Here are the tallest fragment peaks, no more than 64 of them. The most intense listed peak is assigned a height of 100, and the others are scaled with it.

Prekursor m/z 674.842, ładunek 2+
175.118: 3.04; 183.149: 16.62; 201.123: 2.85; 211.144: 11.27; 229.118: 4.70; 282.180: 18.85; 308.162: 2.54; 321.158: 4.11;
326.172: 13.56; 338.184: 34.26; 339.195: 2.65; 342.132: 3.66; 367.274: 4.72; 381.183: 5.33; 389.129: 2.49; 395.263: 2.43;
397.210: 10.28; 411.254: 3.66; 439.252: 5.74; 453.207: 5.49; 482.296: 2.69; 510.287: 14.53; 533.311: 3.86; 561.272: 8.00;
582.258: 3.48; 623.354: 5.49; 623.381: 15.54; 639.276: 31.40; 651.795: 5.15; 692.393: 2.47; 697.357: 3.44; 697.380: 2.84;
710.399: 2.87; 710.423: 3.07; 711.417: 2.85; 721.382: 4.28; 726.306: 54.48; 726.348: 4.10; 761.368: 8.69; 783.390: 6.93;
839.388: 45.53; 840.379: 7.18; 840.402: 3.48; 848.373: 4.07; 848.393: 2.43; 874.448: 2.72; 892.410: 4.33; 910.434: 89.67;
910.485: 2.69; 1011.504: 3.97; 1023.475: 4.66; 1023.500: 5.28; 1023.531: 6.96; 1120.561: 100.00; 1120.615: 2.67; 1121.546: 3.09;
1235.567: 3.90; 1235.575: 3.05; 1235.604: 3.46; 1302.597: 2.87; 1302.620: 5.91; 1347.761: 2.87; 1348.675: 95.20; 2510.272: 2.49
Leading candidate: IDPIALSGEDYR [very strong]
Modifications: none
Formula: C59H93N15O21
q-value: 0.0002
Ion assignments:
* 175.118 = y1
* 183.149 = PI-CO internal
* 201.123 = a2
* 211.144 = PI internal
* 229.118 = b2
* 282.180 = PIA internal
* 308.162 = b3-H2O
* 321.158 = y2-NH3
* 326.172 = b3
* 338.184 = y2
* 389.129 = SGED internal
* 395.263 = PIAL internal
* 397.210 = DPIA internal
* 439.252 = b4
* 453.207 = y3
* 482.296 = a5
* 510.287 = b5
* 582.258 = y4
* 623.381 = b6
* 639.276 = y5
* 692.393 = b7-H2O
* 710.399 = b7
* 726.306 = y6
* 839.388 = y7
* 892.410 = y8-H2O
* 910.434 = y8
* 1011.504 = b10
* 1023.500 = y9
* 1120.561 = y10
* 1235.604 = y11
* 1348.675 = parent

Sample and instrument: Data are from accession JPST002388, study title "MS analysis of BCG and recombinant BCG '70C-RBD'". Experimental condition: organism: Mycobacterium bovis BCG; medium: Sauton medium; extract: SDS-PAGE gel band, in-gel trypsin digest. Peptides were generated by digestion with trypsin. Instrument = TripleTOF 5600.